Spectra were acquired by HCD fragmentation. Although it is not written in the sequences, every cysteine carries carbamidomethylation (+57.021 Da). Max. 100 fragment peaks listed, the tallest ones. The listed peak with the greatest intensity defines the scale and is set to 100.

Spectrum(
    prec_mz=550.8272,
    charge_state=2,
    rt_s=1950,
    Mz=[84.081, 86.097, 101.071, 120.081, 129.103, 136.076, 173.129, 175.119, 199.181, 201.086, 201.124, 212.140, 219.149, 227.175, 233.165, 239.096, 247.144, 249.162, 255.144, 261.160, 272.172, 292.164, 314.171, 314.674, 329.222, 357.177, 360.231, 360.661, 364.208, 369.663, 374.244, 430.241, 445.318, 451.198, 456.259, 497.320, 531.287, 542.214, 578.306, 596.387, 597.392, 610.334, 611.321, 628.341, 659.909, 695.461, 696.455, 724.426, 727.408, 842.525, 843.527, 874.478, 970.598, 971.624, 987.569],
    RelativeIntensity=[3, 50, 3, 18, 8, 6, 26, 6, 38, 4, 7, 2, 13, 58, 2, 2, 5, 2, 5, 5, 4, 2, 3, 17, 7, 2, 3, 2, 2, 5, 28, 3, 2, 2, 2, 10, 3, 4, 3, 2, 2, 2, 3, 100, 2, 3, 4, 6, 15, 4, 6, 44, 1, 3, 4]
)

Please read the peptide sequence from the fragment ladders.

With m/z 550.8272 and charge 2+, the precursor has a neutral mass of 1099.640 Da.

The y ladder begins at 19.018 (water plus a proton) and is read from the C-terminus:
y1 175.119: +156.101 = R
y2 272.172: +97.053 = P
y4 430.241: +158.069 = a gap consistent with A + S, or G + T
y5 531.287: +101.046 = T
y6 628.341: +97.054 = P
y7 727.408: +99.067 = V
y8 874.478: +147.070 = F
y9 987.569: +113.091 = L/I
From the last y ion to the whole peptide (MH+): 113.08 = L/I

We read the b series from the N-terminus, starting from a proton (1.007):
b2 227.175: +226.168 = perhaps L/I + L/I
b3 374.244: +147.069 = F

Putting the steps together: LLFVPT<gap 158.069>PR. This is not a full sequence. L is written for L/I.

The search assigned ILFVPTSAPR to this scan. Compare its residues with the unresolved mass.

SA weighs 158.069, for the gap of 158.069.
Calculated mass 1099.639 Da; observed 1099.640 Da.

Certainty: 99%
Fragment annotation:
86.097  imm(L/I)
120.081  imm(F)
175.119  y1
199.181  a2
219.149  FV-CO internal
227.175  b2
233.165  LF-CO internal
247.144  FV internal
255.144  y2-NH3
261.160  LF internal
272.172  y2
314.674  y6++
357.177  PTSA internal
360.231  LFV internal
364.208  y7++
374.244  b3
430.241  y4
531.287  y5
610.334  y6-H2O
611.321  y6-NH3
628.341  y6
727.408  y7
874.478  y8
987.569  y9